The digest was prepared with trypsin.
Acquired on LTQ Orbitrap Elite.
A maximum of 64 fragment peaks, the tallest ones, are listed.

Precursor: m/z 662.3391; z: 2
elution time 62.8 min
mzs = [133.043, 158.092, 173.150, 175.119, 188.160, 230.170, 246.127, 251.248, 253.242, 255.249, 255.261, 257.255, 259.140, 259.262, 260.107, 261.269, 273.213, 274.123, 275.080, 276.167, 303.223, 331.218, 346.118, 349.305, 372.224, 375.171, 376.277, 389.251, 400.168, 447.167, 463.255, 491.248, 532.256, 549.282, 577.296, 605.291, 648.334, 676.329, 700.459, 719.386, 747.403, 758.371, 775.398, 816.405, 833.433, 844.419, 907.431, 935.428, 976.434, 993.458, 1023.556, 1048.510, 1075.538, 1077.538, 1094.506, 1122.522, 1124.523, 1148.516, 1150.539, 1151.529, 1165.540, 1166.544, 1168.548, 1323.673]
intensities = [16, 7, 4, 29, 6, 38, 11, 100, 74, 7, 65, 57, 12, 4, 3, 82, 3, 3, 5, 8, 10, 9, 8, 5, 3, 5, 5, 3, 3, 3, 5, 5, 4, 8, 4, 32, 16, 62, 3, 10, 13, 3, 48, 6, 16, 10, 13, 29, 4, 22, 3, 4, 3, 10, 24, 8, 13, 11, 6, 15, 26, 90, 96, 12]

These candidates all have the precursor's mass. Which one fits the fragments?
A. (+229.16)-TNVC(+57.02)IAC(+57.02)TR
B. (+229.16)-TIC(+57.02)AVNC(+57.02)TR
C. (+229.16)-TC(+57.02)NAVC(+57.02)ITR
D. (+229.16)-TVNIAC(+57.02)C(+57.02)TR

C fits best.

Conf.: 0.99
Peak assignments: 133.04 is immonium C(cam), 158.09 is y1-NH3, 175.12 is y1, 230.17 is tag ion, 259.14 is y2-NH3, 276.17 is y2, 303.22 is a1, 331.22 is b1, 346.12 is int(C(+57.02)NA), 372.22 is y3-NH3, 375.17 is int(C(+57.02)IT), 389.25 is y3, 463.26 is a2, 491.25 is b2, 532.26 is y4-NH3, 549.28 is y4, 577.30 is a3, 605.29 is b3, 648.33 is a4, 676.33 is b4, 719.39 is y6, 747.40 is a5, 758.37 is b5-NH3, 775.40 is b5, 816.41 is y7-NH3, 833.43 is y7, 907.43 is a6, 935.43 is b6, 976.43 is y8-NH3, 993.46 is y8, 1048.51 is b7, 1323.67 is p